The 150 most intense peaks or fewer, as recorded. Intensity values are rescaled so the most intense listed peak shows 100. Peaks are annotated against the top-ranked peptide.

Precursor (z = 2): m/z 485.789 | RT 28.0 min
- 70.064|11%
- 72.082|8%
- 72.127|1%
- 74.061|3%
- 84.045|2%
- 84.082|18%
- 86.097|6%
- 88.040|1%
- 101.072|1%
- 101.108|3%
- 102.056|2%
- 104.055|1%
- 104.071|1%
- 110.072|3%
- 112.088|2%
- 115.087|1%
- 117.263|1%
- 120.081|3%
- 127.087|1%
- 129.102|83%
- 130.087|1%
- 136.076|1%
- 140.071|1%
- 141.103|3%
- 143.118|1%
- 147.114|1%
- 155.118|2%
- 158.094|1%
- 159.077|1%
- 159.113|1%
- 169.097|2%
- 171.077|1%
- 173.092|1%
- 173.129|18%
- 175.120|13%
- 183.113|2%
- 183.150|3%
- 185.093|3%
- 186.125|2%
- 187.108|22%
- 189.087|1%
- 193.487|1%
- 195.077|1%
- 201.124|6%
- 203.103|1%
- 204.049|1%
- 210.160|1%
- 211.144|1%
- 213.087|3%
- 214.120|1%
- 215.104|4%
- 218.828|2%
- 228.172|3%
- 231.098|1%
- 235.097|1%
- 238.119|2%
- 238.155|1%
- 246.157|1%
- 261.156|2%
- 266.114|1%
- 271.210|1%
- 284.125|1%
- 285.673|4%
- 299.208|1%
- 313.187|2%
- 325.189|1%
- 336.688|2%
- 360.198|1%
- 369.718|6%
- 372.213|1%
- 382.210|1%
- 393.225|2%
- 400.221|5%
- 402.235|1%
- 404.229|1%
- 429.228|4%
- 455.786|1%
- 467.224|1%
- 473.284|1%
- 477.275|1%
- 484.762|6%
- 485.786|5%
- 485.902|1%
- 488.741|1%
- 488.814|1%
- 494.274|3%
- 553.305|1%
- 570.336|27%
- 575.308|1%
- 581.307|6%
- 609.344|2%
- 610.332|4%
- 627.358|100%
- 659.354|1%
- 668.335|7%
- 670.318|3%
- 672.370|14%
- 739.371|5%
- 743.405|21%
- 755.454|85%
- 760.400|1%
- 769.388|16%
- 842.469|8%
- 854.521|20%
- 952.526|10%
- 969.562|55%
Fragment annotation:
- y1, 175.120
- y2, 246.157
- y5, 575.308
- y6, 672.370
- y6^2, 336.688
- y7, 743.405
- y7^2, 372.213
- y8, 842.469
- b2, 228.172
- b3, 299.208
- y1-NH3, 158.094
- b2-H2O, 210.160
- b2-NH3, 211.144
- a1, 101.108
- a3, 271.210
- parent-NH3^2, 477.275
- parent^2, 485.786
- Imm-P, 70.064
- Imm-V, 72.082
- Imm-E-H2O, 84.045
- Imm-K-NH3, 84.082
- Imm-L/I, 86.097
- Imm-E, 102.056
- Imm-R-NH3, 112.088
Best hit: KVAPSELAR
Certainty: 90%
Modifications: none | Calculated monoisotopic mass: 969.5607 Da | Matched intensity: 18% | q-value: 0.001 | Source protein: Talin rod domain-containing protein 1 (TLNRD1, Q9H1K6) | Species: Homo sapiens | Stretches of unproven order: S5-L7

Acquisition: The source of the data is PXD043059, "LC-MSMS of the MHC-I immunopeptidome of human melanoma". The sample under study is from Homo sapiens. Sample details: extract: MHC class I immunoprecipitated peptides. The peptides went into the measurement without being digested by a protease. Data were collected on orbitrap.